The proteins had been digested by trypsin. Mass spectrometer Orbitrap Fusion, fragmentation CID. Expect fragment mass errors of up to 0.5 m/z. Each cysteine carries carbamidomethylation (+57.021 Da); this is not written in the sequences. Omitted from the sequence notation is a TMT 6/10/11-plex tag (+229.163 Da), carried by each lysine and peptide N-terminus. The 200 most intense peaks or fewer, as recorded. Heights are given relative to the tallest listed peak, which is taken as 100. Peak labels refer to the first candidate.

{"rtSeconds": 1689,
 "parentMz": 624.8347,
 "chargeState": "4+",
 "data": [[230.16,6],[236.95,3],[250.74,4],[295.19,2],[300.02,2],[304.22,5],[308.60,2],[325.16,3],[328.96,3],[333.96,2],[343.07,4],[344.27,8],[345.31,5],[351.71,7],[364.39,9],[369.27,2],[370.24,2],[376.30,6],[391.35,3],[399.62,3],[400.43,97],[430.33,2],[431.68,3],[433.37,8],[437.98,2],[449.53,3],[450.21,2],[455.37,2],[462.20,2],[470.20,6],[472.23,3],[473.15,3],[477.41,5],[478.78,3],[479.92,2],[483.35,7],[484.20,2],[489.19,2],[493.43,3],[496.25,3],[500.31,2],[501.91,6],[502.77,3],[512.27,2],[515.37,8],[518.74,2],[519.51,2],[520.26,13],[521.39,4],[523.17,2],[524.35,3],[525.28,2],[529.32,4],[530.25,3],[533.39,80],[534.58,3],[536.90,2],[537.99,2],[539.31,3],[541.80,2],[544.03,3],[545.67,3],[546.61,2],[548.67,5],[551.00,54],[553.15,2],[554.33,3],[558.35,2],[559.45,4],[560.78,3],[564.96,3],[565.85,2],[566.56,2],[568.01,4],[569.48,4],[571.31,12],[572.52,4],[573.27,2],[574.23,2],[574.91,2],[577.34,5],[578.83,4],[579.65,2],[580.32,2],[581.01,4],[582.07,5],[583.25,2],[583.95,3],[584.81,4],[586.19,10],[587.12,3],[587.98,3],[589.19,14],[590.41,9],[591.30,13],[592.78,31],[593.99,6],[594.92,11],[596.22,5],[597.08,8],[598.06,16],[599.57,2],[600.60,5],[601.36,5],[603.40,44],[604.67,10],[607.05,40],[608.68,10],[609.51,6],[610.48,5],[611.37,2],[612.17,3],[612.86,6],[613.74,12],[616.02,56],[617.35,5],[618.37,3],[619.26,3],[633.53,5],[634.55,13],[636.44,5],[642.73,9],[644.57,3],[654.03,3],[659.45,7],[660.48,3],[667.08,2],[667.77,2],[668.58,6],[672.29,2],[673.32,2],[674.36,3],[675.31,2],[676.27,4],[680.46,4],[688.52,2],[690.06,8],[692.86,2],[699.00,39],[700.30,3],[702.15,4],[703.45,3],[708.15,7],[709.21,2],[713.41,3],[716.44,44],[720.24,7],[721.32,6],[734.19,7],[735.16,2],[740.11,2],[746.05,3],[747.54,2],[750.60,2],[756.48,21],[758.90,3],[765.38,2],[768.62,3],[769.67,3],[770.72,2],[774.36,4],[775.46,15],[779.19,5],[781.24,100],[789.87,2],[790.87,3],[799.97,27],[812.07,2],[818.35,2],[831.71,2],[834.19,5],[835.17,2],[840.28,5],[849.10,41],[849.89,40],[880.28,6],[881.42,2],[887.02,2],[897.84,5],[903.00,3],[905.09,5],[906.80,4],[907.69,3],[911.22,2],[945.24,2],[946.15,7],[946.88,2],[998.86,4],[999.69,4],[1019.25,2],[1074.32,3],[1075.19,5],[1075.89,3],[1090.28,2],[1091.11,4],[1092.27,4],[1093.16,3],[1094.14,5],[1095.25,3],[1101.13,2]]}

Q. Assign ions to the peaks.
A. 376.30 = y1, 400.43 = b5^2, 433.37 = y2, 500.31 = b2, 520.26 = y3, 521.39 = y3 M+1, 533.39 = y6^2, 551.00 = b8^2, 634.55 = y8^2, 690.06 = y9-H2O^2, 699.00 = y9^2, 716.44 = b11^2, 756.48 = y10^2, 799.97 = y11^2

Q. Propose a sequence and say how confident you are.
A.
- RNPSDVSDESDKSTSGK (prob. 98%)

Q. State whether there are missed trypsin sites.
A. 2 (after R1 and K12).

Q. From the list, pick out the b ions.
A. b2, b5, b8 and b11.

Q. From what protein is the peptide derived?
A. Neuron navigator 2 (NAV2, Q8IVL1), residues 1033 to 1049.

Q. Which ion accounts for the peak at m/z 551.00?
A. Identity of m/z 551.00: b8^2 - the first 8 residues (RNPSDVSD), charge 2+.